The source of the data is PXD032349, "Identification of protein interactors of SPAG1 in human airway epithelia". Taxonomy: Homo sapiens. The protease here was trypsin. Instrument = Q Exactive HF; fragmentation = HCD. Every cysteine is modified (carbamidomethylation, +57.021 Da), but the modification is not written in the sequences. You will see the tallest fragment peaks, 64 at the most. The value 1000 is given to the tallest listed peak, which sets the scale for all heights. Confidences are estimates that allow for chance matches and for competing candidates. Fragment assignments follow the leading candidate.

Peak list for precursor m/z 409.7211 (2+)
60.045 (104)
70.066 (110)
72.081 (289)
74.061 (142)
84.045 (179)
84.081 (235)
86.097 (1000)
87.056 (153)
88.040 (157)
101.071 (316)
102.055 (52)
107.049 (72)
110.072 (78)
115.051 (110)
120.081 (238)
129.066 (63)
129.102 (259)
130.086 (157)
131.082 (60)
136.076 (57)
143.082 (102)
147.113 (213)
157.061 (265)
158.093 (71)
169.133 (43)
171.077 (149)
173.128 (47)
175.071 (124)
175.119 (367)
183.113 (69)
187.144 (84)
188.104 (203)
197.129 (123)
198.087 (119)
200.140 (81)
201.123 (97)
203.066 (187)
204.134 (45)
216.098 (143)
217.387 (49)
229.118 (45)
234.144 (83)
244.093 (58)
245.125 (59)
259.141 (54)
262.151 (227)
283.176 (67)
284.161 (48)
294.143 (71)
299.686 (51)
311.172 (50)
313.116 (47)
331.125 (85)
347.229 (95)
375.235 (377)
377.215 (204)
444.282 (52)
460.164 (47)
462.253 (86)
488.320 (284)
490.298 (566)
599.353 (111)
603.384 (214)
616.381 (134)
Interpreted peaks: a1 at 60.05; imm(Q-NH3) at 84.05; imm(L/I) at 86.10; imm(D) at 88.04; imm(Q) at 101.07; y1-NH3 at 158.09; a2 at 175.07; y1 at 175.12; b2 at 203.07; y2-NH3 at 245.13; y2 at 262.15; y5-H2O++ at 299.69; b3-H2O at 313.12; b3 at 331.13; y3 at 375.24; y4 at 488.32; y5-NH3 at 599.35; y5 at 616.38
Top candidate: SDQLLSR
Chance of being right: 99%
PTMs: none
Precursor mass error: -2.1 ppm
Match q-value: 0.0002
From protein: Laminin subunit gamma-2 (LAMC2, Q13753)
Residues: 920-926
Organism: Homo sapiens